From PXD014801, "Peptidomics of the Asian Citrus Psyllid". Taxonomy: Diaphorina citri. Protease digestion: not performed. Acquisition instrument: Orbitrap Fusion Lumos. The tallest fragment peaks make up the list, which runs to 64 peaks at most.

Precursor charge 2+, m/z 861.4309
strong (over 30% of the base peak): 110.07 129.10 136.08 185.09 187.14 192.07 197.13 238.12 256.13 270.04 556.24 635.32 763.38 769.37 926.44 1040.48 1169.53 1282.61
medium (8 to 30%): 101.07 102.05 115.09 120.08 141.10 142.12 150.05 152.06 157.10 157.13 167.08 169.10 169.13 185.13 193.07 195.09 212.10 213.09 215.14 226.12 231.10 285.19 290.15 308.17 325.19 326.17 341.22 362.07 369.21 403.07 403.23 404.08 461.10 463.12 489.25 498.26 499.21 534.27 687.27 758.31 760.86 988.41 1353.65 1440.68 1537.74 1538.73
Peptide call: LAPSALENYQTMLRD
Confidence: firm
Modifications: none | Monoisotopic mass: 1720.8454 Da | Error: +1.1 ppm | Bond coverage: 12 of 14 | Protein match: Allergen Cr-PI (LOC103514781, A0A1S4EI64) | Protein positions: 530-544
What each peak is: 101.07 = immonium Q; 102.05 = immonium E; 136.08 = immonium Y; 157.13 = a2; 185.13 = b2; 238.12 = internal APS-H2O; 256.13 = internal APS; 290.15 = y2; 341.22 = a4; 369.21 = b4; 403.23 = y3; 498.26 = internal PSALE; 534.27 = y4; 635.32 = y5; 760.86 = y13-NH3^2; 763.38 = y6; 769.37 = y13^2; 926.44 = y7; 1040.48 = y8; 1169.53 = y9; 1282.61 = y10; 1353.65 = y11; 1440.68 = y12; 1537.74 = y13